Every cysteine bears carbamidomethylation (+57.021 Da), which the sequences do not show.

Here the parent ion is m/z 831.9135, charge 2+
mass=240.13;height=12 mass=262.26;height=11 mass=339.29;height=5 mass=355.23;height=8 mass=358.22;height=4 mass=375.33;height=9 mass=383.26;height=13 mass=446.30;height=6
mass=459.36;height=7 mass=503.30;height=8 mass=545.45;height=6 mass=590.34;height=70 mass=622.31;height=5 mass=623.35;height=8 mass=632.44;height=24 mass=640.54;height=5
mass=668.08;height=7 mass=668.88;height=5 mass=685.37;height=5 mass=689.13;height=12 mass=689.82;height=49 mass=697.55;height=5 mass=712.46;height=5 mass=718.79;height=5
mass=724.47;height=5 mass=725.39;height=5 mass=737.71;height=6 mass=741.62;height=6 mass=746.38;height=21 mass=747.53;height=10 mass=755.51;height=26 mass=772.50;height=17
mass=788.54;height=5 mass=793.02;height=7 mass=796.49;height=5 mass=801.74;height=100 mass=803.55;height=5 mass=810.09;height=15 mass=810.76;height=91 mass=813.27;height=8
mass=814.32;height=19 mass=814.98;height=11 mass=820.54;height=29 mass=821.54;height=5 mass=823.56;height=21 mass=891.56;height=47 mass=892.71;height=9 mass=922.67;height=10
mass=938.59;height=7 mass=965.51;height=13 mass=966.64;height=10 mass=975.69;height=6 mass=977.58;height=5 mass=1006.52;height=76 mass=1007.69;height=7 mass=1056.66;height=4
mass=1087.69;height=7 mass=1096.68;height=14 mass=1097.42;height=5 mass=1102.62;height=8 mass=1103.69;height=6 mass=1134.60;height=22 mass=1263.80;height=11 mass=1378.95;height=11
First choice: (carb)-QLDEKDAMVSQLSR, likely
Neutral mass: 1661.812 Da
What each peak is: 262.26: y2 +SR | 375.33: y3 +L | 503.30: y4 +Q | 590.34: y5 +S | 820.54: y7 +MV | 891.56: y8 +A | 446.30: y8^2 | 1006.52: y9 +D | 1134.60: y10 +K | 1263.80: y11 +E | 632.44: y11^2 | 1378.95: y12 +D | 746.38: y13^2 +L | 772.50: b6 | 358.22: y3-NH3 | 803.55: y7-NH3 | 383.26: b3-NH3 | 640.54: b5-NH3 | 755.51: b6-NH3 | 1056.66: b9-NH3 | 689.82: y12^2 or y6 | 821.54: y7 iso1 | 892.71: y8 iso1 | 1007.69: y9 iso1

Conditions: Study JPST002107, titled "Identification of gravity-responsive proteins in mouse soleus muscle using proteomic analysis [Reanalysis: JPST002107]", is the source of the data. Species: Mus musculus. Soleus muscle proteins, apparently split into soluble and insoluble fractions, tryptic digestion, LC-MS/MS data-dependent acquisition on LTQ Orbitrap Elite; Mascot search against UniProt, 1% FDR; label-free quantification in Progenesis. Cleaved with trypsin. Fragment spectra were generated by CID and measured on LTQ Orbitrap Elite. Fragment m/z values are accurate only to about 0.5.